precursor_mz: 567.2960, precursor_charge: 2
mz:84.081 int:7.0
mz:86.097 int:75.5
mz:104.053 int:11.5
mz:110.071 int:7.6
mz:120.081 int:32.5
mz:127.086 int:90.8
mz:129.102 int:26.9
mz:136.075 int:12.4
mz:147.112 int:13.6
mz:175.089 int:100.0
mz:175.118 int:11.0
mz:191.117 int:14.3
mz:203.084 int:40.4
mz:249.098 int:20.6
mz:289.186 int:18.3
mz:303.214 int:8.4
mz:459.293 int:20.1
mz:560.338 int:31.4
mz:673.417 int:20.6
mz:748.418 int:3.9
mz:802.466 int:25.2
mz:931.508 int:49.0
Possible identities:
1) AMEELTGIAAK (secure, 99%)
Formula: C48H84N12O17S
Precursor mass error: -2.1 ppm
Bonds covered: 7 of 10
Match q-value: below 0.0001
Protein match: histidine kinase (PP_4695, Q88DX3)
Location: 660-670
Precursor neutral mass: 1132.577 Da
Ions assigned:
84.081 immonium K-NH3
86.097 immonium L/I
104.053 immonium M
129.102 y1-H2O
147.112 y1
175.089 a2
203.084 b2
289.186 y3
459.293 y5
560.338 y6
673.417 y7
802.466 y8
931.508 y9

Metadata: Biological source: Pseudomonas putida KT2440. The protease used was trypsin. The instrument in this experiment was LTQ Orbitrap XL.